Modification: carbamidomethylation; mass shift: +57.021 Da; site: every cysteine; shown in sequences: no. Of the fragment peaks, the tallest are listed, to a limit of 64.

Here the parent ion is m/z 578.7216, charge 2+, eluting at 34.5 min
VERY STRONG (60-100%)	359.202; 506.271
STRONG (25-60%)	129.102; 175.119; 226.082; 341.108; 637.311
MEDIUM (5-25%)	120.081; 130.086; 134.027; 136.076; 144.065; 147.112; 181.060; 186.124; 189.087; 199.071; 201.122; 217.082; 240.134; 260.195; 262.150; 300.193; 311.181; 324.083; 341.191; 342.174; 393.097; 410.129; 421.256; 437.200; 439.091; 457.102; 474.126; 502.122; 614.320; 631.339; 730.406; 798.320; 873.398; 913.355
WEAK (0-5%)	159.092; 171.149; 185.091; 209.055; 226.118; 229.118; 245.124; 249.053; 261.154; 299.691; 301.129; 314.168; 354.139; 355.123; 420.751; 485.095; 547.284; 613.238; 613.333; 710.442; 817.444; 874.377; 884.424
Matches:
  EN[Deamidated]DCMFPSR - 0.95
Matched intensity: 41%
Backbone bonds with an ion: 5 of 8
Residues whose order the peaks leave open: E1-C4
Interpreted peaks: 120.081: imm(F); 175.119: y1; 185.091: internal PS; 217.082: a2; 245.124: y2-NH3; 262.150: y2; 341.191: y3-H2O; 342.174: y3-NH3; 359.202: y3; 502.122: b4-H2O; 506.271: y4; 637.311: y5

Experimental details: The origin of the sample is Homo sapiens. Enzymatic digestion was performed using trypsin. Fragmented using HCD.